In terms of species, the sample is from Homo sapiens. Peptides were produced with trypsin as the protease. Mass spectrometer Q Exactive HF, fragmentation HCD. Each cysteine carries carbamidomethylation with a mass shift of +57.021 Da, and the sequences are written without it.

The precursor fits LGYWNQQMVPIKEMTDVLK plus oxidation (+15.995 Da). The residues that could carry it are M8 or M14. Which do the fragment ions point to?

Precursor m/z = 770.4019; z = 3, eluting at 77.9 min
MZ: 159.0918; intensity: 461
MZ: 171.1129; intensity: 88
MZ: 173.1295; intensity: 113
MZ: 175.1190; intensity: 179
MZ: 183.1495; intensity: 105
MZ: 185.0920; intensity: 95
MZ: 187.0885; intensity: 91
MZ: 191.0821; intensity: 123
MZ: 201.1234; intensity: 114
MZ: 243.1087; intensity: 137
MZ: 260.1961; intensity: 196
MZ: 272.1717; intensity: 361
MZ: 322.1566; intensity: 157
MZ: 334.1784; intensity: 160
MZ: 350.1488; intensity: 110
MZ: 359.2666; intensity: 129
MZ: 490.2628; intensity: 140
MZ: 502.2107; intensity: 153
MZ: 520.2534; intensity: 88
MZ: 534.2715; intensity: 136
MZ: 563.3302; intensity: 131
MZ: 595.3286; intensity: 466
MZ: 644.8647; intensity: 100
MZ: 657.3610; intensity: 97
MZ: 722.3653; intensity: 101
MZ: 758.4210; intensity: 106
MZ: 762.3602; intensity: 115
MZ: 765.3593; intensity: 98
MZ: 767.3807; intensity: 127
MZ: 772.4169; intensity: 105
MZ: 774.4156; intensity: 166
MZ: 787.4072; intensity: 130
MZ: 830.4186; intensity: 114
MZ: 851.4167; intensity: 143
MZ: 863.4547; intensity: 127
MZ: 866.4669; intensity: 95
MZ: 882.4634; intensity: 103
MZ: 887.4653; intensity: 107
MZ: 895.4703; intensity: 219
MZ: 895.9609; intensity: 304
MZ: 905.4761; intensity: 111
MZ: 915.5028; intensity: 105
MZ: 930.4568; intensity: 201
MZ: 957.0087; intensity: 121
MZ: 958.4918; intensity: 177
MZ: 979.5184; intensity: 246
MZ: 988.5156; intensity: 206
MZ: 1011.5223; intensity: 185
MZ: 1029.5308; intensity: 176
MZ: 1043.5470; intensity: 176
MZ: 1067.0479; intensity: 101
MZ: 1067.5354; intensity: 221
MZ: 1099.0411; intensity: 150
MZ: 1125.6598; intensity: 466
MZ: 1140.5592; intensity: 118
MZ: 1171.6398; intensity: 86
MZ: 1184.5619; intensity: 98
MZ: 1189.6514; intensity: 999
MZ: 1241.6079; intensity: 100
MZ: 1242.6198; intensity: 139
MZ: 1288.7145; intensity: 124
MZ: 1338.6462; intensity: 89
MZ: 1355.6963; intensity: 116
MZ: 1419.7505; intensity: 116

The evidence from y10^2+ at 595.3286, y8 at 979.5184 and y10 at 1189.6514 fits M14 and not M8. Site: M14. Peptide: LGYWNQQMVPIKEM[Oxidation]TDVLK.

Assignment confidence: high
Peak annotations:
- 159.0918: immonium W
- 171.1129: b2
- 243.1087: int. NQ
- 260.1961: y2
- 322.1566: int. YW-CO
- 334.1784: b3
- 350.1488: int. YW
- 359.2666: y3
- 490.2628: y8^2+
- 502.2107: int. NQQM
- 520.2534: b4
- 563.3302: y10-CH4SO^2+
- 595.3286: y10^2+
- 644.8647: y11^2+
- 722.3653: y6
- 762.3602: b6
- 774.4156: y13^2+
- 851.4167: y7
- 895.4703: y15^2+
- 979.5184: y8
- 988.5156: y16^2+
- 1125.6598: y10-CH4SO
- 1171.6398: y10-H2O
- 1189.6514: y10
- 1288.7145: y11
- 1419.7505: y12